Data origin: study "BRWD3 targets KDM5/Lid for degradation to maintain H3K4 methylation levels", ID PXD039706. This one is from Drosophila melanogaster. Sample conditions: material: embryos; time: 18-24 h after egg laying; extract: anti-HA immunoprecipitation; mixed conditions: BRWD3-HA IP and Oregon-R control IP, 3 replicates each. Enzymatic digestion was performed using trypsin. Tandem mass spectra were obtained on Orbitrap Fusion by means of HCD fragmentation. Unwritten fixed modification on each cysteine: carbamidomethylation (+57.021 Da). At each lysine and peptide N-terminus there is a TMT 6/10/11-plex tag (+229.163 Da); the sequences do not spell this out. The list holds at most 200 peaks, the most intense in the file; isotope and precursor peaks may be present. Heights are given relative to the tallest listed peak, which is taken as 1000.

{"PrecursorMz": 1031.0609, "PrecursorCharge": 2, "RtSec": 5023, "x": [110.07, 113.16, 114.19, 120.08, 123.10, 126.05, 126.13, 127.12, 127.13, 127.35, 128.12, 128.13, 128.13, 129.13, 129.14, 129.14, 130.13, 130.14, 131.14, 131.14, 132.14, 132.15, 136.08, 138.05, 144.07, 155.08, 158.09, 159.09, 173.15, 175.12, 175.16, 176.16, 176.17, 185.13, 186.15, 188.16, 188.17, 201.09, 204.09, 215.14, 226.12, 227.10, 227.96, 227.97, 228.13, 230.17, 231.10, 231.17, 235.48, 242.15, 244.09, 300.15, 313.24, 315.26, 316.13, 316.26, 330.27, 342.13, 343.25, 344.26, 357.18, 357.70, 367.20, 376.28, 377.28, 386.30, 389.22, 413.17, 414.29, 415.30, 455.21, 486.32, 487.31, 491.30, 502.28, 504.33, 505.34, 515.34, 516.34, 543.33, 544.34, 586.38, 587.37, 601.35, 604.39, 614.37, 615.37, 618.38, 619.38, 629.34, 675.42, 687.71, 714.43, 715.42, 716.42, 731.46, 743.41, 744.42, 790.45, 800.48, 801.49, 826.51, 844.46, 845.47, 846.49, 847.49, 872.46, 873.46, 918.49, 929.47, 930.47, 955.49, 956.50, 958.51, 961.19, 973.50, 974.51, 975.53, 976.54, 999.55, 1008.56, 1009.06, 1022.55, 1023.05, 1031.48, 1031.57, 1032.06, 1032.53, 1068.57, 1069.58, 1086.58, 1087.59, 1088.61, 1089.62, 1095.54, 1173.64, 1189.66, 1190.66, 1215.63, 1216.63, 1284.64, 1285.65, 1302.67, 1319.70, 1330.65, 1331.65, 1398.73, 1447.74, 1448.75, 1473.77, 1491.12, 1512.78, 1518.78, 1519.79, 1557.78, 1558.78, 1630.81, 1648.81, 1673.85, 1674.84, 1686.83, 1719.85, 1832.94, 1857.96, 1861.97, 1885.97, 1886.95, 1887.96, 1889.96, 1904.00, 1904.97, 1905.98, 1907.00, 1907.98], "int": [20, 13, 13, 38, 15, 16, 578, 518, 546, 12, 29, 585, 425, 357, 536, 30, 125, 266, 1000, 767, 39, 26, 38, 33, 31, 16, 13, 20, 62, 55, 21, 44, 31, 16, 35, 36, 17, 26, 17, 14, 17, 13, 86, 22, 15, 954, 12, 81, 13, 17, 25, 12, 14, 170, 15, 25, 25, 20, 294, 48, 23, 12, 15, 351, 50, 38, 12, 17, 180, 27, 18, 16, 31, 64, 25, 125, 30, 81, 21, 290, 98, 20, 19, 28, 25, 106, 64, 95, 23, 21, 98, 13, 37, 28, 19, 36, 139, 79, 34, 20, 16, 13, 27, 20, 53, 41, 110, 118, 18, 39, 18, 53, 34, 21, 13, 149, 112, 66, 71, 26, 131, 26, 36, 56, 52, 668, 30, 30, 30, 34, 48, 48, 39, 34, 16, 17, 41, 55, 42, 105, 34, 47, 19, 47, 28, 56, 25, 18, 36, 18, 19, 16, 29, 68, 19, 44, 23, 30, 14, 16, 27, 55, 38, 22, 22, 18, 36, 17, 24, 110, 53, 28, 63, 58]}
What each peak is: y1 +K = 376.28; y2 +Q = 504.33; y3 +N = 618.38; y4 +L = 731.46; y5 +S(+27.99) = 846.49; y6 +E = 975.53; y7 +I = 1088.61; y8 +T = 1189.66; y10 +EE = 1447.74; y11 +A = 1518.78; b1 +L = 343.25; b2 +A = 414.29; b3 +E = 543.33; b4 +A = 614.37; b5 +E = 743.41; b6 +E = 872.46; b7 +T = 973.50; b8 +I = 1086.58; b9 +E = 1215.63; b10 +S(+27.99) = 1330.65; b12 +LN = 1557.78; y2-H2O = 486.32; y2-NH3 = 487.31; y3-NH3 = 601.35; y4-NH3 = 714.43; y6-NH3 = 958.51; y12-NH3 = 1630.81; b7-H2O = 955.49; b8-H2O = 1068.57; a1 = 315.26; a2 = 386.30; a3 = 515.34; a4 = 586.38; a5 = 715.42; a6 = 844.46; precursor-NH3 2+ = 1022.55; AE internal = 201.09; TI internal = 215.14; LN internal = 228.13; ET internal = 231.10; tag ion = 230.17; reporter ion = 126.13; reporter ion = 127.12; reporter ion = 127.13; reporter ion = 128.12; reporter ion = 128.13; reporter ion = 128.13; reporter ion = 129.13; reporter ion = 129.14; reporter ion = 129.14; reporter ion = 130.13; reporter ion = 130.14; reporter ion = 131.14; reporter ion = 131.14; reporter ion isotope = 132.14; reporter ion isotope = 132.15; tag ion isotope = 231.17; a1 isotope = 316.26; b1 isotope = 344.26; y1 isotope = 377.28; b2 isotope = 415.30; y2 isotope = 505.34; a3 isotope = 516.34; b3 isotope = 544.34; b4 isotope = 615.37; y3 isotope = 619.38; a5 isotope = 716.42; b5 isotope = 744.42; a6 isotope = 845.47; y5 isotope = 847.49; b6 isotope = 873.46; b7-H2O isotope = 956.50; b7 isotope = 974.51; y6 isotope = 976.54; b8-H2O isotope = 1069.58; b8 isotope = 1087.59; y7 isotope = 1089.62; y8 isotope = 1190.66
Sequences that fit:
1. LAEAEETIES(+27.99)LNQK (confidence 90%)
Formula: C83[13C]8H151N19[15N]2O32 | Mass error: +1.4 ppm | Explained intensity: 75% | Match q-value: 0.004 | Measured neutral mass: 2060.107 Da